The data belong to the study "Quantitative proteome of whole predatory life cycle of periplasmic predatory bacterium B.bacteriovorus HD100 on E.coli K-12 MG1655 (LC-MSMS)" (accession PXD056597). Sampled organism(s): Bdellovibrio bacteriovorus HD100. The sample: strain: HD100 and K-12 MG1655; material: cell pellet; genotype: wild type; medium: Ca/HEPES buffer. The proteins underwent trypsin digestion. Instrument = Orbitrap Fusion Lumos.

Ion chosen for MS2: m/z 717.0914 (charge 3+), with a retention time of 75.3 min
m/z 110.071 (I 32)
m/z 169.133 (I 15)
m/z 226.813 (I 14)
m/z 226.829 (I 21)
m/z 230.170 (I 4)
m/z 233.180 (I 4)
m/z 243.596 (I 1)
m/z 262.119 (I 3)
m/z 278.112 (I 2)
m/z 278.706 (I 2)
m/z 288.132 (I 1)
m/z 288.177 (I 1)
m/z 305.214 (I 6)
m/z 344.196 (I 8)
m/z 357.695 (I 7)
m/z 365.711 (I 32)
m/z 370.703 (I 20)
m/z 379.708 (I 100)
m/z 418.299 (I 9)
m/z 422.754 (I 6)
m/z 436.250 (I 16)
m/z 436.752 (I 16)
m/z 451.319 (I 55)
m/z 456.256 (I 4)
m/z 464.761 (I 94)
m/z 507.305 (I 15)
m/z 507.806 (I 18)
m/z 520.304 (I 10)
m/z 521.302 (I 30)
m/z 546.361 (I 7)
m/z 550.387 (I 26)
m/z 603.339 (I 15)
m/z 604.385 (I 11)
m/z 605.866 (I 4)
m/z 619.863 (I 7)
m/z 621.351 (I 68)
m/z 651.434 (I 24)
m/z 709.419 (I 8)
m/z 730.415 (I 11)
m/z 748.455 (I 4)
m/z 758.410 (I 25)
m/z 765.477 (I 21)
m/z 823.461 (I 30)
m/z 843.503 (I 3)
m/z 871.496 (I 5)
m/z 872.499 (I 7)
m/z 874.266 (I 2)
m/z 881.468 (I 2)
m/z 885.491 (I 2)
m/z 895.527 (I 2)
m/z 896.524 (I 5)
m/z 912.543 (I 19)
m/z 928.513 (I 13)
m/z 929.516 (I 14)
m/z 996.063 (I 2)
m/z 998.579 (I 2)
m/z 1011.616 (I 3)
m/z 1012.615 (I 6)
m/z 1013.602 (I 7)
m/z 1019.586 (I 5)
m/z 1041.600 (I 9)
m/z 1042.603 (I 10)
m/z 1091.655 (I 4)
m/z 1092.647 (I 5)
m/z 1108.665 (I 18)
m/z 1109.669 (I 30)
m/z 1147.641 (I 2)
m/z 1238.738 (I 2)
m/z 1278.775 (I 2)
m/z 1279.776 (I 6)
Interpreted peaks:
m/z 451.319: y1+ +K[TMTpro]
m/z 550.387: y2+ +V
m/z 651.434: y3+ +T
m/z 765.477: y4+ +N
m/z 912.543: y5+ +F
m/z 1011.616: y6+ +V
m/z 1108.665: y7+ +P
m/z 1278.775: y9+ +GL
m/z 520.304: b3+ +[TMTpro]-GGT
m/z 621.351: b4+ +T
m/z 758.410: b5+ +H
m/z 379.708: b5++
m/z 871.496: b6+ +I
m/z 436.250: b6++
m/z 928.513: b7+ +G
m/z 464.761: b7++
m/z 1041.600: b8+ +L
m/z 521.302: b8++
m/z 748.455: y4-NH3+
m/z 603.339: b4-H2O+
m/z 370.703: b5-H2O++
m/z 730.415: a5+
m/z 843.503: a6+
m/z 1013.602: a8+
m/z 262.119: FN internal
m/z 344.196: PVF internal
m/z 110.071: immonium H
m/z 305.214: tag ion
m/z 436.752: b6++ 13C
m/z 929.516: b7+ 13C
m/z 1042.603: b8+ 13C
Proposed peptide: [TMTpro]-GGTTHIGLPVFNTVK[TMTpro] (confidence 99%)
Molecular formula: C86[13C]14H163N21[15N]4O26
Theoretical neutral mass: 2148.2552 Da
Precursor mass error: -1.3 ppm
From protein: Succinate--CoA ligase [ADP-forming] subunit alpha (sucD, Q6MGW0)
Organism: Bdellovibrio bacteriovorus
Residues whose order the peaks leave open: G1-T3